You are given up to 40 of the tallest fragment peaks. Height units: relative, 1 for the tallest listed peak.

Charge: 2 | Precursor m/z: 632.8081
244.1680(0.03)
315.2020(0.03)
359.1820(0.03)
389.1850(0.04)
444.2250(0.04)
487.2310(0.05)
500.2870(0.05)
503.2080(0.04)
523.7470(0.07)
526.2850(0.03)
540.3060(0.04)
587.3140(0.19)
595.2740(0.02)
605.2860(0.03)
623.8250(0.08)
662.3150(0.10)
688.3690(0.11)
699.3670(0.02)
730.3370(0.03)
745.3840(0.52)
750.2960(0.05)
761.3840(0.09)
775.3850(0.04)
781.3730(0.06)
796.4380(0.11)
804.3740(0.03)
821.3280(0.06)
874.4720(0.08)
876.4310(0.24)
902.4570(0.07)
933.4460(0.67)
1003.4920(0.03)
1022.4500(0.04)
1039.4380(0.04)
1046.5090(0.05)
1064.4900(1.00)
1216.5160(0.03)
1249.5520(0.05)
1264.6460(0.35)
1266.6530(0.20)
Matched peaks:
y2 244.1680
y3 315.2020
y6 500.2870
y7 587.3140
y8 688.3690
y9 745.3840
y10 876.4310
y11 933.4460
y12 1064.4900
b4 389.1850
y12-H2O^2 523.7470
Match: TVMGMGTSGGAAPK, probability 99%
Theoretical neutral mass: 1263.5951 Da
Matched intensity: 61%
Backbone bonds with an ion: 9 of 13
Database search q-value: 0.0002
Order not shown by the fragments: T1-V2, G9-A11, P13-K14

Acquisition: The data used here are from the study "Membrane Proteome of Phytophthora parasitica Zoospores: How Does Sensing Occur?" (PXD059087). The sample was taken from Phytophthora nicotianae. Sample conditions: material: zoospore flagella membrane fraction; time: zoospore stage; medium: V8 liquid medium, then 2% water agar for 7 days, zoospores released in water; extract: membrane-enriched (Mem-PER), SDS-PAGE gel band in-gel tryptic digest. The digest was prepared with trypsin. The spectra were recorded on timsTOF Pro.